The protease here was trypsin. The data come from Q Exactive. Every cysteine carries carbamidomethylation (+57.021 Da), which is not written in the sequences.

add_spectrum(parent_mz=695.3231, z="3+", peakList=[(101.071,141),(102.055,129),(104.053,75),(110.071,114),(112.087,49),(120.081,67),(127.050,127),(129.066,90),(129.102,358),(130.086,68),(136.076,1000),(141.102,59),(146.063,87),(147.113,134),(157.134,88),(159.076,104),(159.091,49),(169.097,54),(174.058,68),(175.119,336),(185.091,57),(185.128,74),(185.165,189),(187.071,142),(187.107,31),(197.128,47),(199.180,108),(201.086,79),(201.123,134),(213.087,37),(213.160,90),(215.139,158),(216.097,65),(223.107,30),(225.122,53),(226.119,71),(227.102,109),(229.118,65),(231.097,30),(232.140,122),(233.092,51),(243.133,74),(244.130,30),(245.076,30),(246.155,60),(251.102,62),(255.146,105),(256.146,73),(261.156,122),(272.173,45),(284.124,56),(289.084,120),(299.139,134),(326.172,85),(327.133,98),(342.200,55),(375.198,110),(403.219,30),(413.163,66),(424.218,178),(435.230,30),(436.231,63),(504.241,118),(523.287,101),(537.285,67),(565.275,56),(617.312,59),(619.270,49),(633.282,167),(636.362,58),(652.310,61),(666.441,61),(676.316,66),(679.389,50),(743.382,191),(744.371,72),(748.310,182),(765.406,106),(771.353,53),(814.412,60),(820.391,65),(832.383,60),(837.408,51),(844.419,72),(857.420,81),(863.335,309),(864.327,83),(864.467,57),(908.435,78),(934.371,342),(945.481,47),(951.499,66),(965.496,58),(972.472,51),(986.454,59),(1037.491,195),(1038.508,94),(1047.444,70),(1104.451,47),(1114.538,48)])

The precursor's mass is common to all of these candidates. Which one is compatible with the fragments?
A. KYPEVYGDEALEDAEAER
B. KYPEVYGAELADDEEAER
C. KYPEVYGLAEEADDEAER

Answer: B

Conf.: near certain
Fragment ions: 136.076 (imm(Y)), 934.371 (y(8)), 175.119 (y(1)), 863.335 (y(7)), 1037.491 (b(9)), 748.310 (y(6)), 633.282 (y(5)), 102.055 (imm(E)), 504.241 (y(4)), 375.198 (y(3)), 326.172 (internal PEV), 1047.444 (y(9)), 820.391 (b(7)-17), 837.408 (b(7)), 112.087 (imm(R-17))